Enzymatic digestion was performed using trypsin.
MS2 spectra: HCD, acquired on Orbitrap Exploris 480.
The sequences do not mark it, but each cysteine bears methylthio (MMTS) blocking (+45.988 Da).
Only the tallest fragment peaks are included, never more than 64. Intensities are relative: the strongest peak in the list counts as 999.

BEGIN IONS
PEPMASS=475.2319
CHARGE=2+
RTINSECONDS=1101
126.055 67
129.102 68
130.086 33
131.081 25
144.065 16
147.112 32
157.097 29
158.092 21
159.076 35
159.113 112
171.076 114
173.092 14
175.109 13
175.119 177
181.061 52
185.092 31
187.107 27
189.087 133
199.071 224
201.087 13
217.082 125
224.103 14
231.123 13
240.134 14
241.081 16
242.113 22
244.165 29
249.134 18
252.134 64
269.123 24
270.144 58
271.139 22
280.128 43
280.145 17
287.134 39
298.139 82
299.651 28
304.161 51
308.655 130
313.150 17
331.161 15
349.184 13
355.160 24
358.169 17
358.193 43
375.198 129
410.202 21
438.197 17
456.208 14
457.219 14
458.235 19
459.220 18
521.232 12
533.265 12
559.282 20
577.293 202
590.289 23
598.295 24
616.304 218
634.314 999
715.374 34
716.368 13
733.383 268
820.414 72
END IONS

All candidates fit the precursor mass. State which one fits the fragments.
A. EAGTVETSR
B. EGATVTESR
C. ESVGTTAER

C
Matched b and y ions per candidate: 4 for A, 3 for B and 8 for C.

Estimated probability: 0.99
Fragment assignments:
129.10: int VG-CO
131.08: int GT-CO
157.10: int VG
158.09: y1-NH3
159.08: int GT
159.11: int SV-CO
173.09: int TA
175.12: y1
187.11: int SV
189.09: a2
199.07: b2-H2O
201.09: int AE
217.08: b2
280.15: y5-H2O 2+
287.13: y2-NH3
298.14: b3-H2O
304.16: y2
308.66: y6-H2O 2+
331.16: int GTTA
355.16: b4-H2O
358.17: y3-NH3
358.19: y7-H2O 2+
375.20: y3
456.21: b5-H2O
458.24: y4-H2O
459.22: y4-NH3
559.28: y5-H2O
577.29: y5
616.30: y6-H2O
634.31: y6
715.37: y7-H2O
733.38: y7
820.41: y8